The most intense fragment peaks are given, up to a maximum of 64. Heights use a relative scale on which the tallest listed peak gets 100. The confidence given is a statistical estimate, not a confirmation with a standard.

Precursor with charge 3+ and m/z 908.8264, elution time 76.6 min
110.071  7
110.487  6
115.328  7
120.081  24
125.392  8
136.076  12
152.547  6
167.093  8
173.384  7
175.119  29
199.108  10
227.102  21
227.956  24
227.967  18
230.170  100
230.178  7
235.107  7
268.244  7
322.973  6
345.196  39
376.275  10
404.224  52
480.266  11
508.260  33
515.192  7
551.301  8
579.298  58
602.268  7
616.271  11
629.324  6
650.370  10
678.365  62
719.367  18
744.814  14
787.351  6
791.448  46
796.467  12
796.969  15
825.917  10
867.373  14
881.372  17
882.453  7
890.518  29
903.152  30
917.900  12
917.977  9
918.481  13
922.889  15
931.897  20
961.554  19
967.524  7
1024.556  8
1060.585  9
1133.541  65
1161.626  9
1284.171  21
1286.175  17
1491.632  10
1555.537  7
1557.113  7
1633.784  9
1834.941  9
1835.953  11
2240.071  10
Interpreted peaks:
| m/z | ion |
|---|---|
| 175.119 | y1 |
| 404.224 | y3 |
| 719.367 | y6 |
| 1133.541 | y10 |
| 825.917 | y12(2+) |
| 882.453 | y13(2+) |
| 1834.941 | y14 |
| 917.977 | y14(2+) |
| 345.196 | b1 |
| 508.260 | b2 |
| 579.298 | b3 |
| 678.365 | b4 |
| 791.448 | b5 |
| 890.518 | b6 |
| 961.554 | b7 |
| 796.467 | b10(2+) |
| 480.266 | a2 |
| 551.301 | a3 |
| 650.370 | a4 |
| 903.152 | precursor-NH3(3+) |
| 199.108 | int PT |
| 235.107 | int YA |
| 136.076 | imm Y |
| 230.170 | whole tag |
| 796.969 | b10(2+)+i |
| 918.481 | y14(2+)+i |
| 1835.953 | y14+i |
Matches:
- (tmt)-DYAVLVALC(cam)K(tmt)PTSELSDTQR (secure)
Modified residues: a TMT 6/10/11-plex tag on the N-terminus, carbamidomethylation on C9 and a TMT 6/10/11-plex tag on K10
Chemical formula: C113[13C]8H200N28[15N]2O38S
Monoisotopic mass: 2723.4570 Da
From protein: Proteasome subunit alpha type-1 (Prosalpha6, P12881)
Location: 42-61
Protein's organism: Drosophila melanogaster
Residues whose order the peaks leave open: C9-K10, P11-E14, L15-D17, T18-Q19

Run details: The sample was obtained from Drosophila melanogaster. Sample conditions: material: embryos; time: 18-24 h after egg laying; extract: anti-HA immunoprecipitation; mixed conditions: BRWD3-HA IP and Oregon-R control IP, 3 replicates each. The digesting enzyme was trypsin. Fragmentation by HCD; spectra measured on Orbitrap Fusion.